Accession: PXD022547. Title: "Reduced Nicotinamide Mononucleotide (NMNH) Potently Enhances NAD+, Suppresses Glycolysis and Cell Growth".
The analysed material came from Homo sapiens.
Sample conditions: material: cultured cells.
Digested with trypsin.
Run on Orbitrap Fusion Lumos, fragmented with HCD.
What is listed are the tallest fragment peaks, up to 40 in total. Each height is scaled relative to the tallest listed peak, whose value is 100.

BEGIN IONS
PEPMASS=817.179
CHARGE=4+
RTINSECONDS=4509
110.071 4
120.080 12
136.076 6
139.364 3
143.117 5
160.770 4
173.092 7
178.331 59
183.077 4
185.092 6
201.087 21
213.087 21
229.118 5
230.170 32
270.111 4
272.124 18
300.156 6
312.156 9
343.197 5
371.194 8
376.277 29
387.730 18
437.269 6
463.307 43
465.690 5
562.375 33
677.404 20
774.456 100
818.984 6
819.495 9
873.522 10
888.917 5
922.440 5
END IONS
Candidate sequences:
1. AEAVESAQAGDK[TMT6plex]C[Carbamidomethyl]DFTGTLIVVPDVSK[TMT6plex] | 0.90
Modifications: a TMT 6/10/11-plex tag on K12, carbamidomethylation on C13 and a TMT 6/10/11-plex tag on K27; Theoretical neutral mass: 3264.6954 Da; Cleavages seen: 9 of 26; Protein match: DNA replication licensing factor MCM6 (MCM6, Q14566); Protein's organism: Homo sapiens; Precursor neutral mass: 3264.687 Da; Order taken from the database: A1-E2, E5-V21
Explained peaks: y1 +K[TMT6plex] 376.28; y2 +S 463.31; y3 +V 562.38; y4 +D 677.40; y5 +P 774.46; y5^2+ 387.73; y6 +V 873.52; y6^2+ 437.27; b2 +AE 201.09; b3 +A 272.12; b4 +V 371.19; b2-H2O 183.08; a2 173.09; a4 343.20; int(PD-CO) 185.09; int(PD) 213.09; int(VE) 229.12; int(EAV) 300.16; int(VPD) 312.16; imm. F 120.08; cleaved tag 230.17